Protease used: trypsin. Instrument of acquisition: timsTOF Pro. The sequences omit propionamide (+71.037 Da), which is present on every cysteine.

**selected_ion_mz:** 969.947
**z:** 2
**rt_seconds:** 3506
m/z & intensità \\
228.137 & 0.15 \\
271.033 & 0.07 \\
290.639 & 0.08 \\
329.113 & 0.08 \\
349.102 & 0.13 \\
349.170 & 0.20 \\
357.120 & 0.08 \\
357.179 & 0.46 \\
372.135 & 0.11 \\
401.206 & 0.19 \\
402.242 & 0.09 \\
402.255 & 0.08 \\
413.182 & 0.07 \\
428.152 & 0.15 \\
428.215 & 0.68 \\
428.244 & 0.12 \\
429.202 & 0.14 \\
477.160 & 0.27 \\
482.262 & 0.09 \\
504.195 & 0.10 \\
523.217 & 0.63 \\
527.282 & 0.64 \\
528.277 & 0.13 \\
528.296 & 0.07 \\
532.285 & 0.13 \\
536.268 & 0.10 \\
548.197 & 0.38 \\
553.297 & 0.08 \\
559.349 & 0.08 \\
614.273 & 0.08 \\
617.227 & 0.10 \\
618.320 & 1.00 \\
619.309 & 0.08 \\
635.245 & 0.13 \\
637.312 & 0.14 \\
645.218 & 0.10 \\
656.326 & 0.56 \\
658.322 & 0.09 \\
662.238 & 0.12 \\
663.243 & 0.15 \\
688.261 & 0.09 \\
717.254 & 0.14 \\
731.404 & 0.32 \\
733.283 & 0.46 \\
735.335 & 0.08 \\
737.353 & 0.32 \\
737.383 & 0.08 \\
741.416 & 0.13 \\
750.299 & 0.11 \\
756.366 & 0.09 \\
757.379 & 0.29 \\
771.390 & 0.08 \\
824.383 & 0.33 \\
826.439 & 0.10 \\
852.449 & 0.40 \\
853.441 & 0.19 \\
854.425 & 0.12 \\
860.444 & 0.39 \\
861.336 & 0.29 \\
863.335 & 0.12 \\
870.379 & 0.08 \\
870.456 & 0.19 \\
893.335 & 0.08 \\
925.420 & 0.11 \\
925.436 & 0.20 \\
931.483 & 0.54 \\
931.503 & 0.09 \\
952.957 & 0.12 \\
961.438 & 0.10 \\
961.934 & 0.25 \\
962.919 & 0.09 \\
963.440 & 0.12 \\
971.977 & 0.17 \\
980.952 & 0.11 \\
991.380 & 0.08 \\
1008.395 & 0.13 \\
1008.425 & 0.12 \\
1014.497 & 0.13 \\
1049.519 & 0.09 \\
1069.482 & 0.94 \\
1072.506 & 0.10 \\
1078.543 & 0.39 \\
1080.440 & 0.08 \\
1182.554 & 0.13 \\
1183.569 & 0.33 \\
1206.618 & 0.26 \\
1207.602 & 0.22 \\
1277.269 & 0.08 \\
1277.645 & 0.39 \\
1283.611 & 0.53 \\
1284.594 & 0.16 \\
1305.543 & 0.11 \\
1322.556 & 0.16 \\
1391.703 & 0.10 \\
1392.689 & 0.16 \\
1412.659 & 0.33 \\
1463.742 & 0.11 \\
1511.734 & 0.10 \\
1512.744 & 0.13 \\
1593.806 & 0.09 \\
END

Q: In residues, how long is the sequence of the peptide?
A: A total of 16 residues.

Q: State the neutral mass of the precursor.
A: Using (m/z − 1.00728) × 2, the mass is 1937.879 Da.

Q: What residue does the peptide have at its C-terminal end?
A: That is arginine (R).

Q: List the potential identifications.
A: CCQANAQFAEISENLR, high

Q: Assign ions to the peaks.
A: b2 = 349.102 | int. AEIS = 401.206 | y3 = 402.242 | b3 = 477.160 | b4 = 548.197 | y5 = 618.320 | b5-NH3 = 645.218 | b5 = 662.238 | y6 = 731.404 | b6 = 733.283 | y7 = 860.444 | b7 = 861.336 | y8 = 931.483 | p-NH3++ = 961.438 | b8-NH3 = 991.380 | b8 = 1008.395 | y9 = 1078.543 | y10 = 1206.618 | y11 = 1277.645 | y12 = 1391.703
Probable co-eluting peptide: NLEAVETLGSTSTICSDK, charge 2, m/z 969.97; its peaks: y3 = 349.170 | b3 = 357.179 | b4 = 428.215 | y4 = 523.217 | b5 = 527.282 | b6 = 656.326 | y6 = 737.353 | y7 = 824.383 | b8 = 870.456 | y10 = 1069.482 | y12 = 1283.611 | y13 = 1412.659 | y14 = 1511.734